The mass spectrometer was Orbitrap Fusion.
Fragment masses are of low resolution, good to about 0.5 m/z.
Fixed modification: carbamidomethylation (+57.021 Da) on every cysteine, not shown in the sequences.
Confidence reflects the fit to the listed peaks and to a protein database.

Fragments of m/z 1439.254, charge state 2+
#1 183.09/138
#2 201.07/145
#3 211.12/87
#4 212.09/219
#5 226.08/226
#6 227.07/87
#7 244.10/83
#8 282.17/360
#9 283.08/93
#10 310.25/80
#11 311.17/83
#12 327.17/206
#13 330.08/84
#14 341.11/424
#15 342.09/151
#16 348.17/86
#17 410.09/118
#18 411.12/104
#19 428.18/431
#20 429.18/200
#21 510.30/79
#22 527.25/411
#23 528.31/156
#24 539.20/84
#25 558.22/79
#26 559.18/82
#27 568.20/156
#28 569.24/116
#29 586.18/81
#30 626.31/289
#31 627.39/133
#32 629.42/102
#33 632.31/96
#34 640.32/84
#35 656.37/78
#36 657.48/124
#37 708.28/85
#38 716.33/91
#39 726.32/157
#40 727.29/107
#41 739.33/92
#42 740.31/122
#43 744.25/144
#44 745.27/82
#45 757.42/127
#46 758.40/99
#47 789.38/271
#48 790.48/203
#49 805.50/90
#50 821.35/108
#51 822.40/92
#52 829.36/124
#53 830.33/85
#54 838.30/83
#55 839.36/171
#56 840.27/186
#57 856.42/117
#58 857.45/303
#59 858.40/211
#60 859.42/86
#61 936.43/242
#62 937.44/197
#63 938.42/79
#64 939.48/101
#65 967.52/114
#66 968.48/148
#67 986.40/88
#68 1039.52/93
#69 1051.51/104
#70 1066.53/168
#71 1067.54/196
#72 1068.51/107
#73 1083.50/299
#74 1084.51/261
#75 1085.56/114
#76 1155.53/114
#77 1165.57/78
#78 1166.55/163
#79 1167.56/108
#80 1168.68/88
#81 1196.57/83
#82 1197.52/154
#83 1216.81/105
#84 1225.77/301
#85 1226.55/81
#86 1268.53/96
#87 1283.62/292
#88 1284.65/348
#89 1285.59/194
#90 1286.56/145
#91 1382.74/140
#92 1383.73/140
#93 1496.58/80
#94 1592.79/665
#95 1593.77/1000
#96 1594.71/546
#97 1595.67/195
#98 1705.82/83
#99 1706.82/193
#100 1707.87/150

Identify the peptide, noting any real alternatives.
VTVEPQDSGTSALPLVSLFFYVVTDGK(+8)
Conf.: 98%

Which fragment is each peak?
183.09 = b(2)-H2O+, 201.07 = b(2)+, 212.09 = y(2)+, 282.17 = b(3)-H2O+, 310.25 = y(3)-NH3+, 327.17 = y(3)+, 428.18 = y(4)+, 429.18 = b(4)+, 510.30 = y(5)-NH3+, 527.25 = y(5)+, 528.31 = y(5)+ iso1, 626.31 = y(6)+, 627.39 = y(6)+ iso1, 789.38 = y(7)+, 838.30 = b(8)-H2O+, 839.36 = b(8)-NH3+, 856.42 = b(8)+, 936.43 = y(8)+, 986.40 = a(10)+, 1066.53 = y(9)-NH3+, 1083.50 = y(9)+, 1155.53 = b(12)-NH3+, 1196.57 = y(10)+, 1268.53 = b(13)-NH3+, 1283.62 = y(11)+, 1382.74 = y(12)+, 1383.73 = y(12)+ iso1, 1592.79 = y(14)+, 1705.82 = y(15)+

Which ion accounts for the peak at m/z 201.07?
The signal at m/z 201.07 corresponds to b(2)+, namely the first 2 residues (VT), charge 1+.

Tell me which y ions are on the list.
y2, y3, y4, y5, y6, y7, y8, y9, y10, y11, y12, y14 and y15.

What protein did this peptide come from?
Mannosyl-oligosaccharide glucosidase (MOGS, Q13724), residues 188 to 214.